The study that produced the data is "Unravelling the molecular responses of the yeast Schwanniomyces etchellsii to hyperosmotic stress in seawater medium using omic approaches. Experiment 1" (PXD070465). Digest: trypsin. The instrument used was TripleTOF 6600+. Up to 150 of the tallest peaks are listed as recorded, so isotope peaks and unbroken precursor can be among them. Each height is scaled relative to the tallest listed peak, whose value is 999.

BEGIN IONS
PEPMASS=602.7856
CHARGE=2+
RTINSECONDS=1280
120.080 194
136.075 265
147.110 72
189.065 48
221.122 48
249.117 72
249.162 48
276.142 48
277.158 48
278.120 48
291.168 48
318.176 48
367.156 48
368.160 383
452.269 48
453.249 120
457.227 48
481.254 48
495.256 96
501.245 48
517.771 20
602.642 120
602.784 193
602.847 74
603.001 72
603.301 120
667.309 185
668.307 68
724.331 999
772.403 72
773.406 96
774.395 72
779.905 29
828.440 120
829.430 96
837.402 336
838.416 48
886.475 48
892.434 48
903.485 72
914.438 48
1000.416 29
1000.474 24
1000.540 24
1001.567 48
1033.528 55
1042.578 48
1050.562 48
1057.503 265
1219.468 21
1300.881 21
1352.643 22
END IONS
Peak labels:
ion	m/z
y8	724.331
b3	368.160
y9	837.402
Y immonium	136.075
y11	1057.503
F immonium	120.080
prec^2+	602.784
y7	667.309
a4	453.249
y5	495.256
y1	147.110
y7 isotope	668.307
int YL-CO	249.162
y3	291.168
int YL	277.158
b4	481.254
y10	1000.474
Candidate peptides:
- FGYLGGDGFSGK - 0.99
Formula: C56H77N13O17; Bond coverage: 8 of 11; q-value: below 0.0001; Observed mass: 1203.557 Da